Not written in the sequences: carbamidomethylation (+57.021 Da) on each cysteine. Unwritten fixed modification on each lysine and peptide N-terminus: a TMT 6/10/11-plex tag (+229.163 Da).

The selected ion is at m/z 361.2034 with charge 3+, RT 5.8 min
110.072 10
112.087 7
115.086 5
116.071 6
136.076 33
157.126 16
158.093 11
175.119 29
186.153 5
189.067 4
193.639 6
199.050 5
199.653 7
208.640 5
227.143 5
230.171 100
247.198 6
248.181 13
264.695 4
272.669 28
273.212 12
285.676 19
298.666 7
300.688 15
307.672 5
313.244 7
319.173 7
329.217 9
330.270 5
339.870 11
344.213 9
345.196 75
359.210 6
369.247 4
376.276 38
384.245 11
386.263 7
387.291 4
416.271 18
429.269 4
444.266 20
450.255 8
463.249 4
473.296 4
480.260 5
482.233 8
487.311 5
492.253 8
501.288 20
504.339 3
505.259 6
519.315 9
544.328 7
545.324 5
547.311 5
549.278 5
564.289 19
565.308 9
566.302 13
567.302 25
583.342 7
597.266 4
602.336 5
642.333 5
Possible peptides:
* RVDYSGR: confident
PTMs: only the fixed ones
Cleavages seen: 5 of 6
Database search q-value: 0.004
Measured neutral mass: 1080.588 Da
Order taken from the database: S5-G6
Identified fragments: 112.087 immonium R-NH3 | 136.076 immonium Y | 158.093 y1-NH3 | 175.119 y1 | 193.639 b1^2+ | 230.171 intact tag | 300.688 b3^2+ | 319.173 y3 | 482.233 y4 | 583.342 b3-NH3 | 597.266 y5

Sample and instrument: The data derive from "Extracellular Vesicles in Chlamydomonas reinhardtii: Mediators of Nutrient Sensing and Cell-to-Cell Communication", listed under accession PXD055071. Organism of origin: Chlamydomonas reinhardtii. The study examines extracellular vesicles released by the green microalga Chlamydomonas reinhardtii at different growth stages and under nitrogen depletion. EV proteomes were compared across logarithmic growth, nitrogen depletion and plateau (stationary) stage cultures, each in triplicate. Proteins were subjected to digestion with trypsin. Which instrument and fragmentation? Orbitrap Fusion and HCD.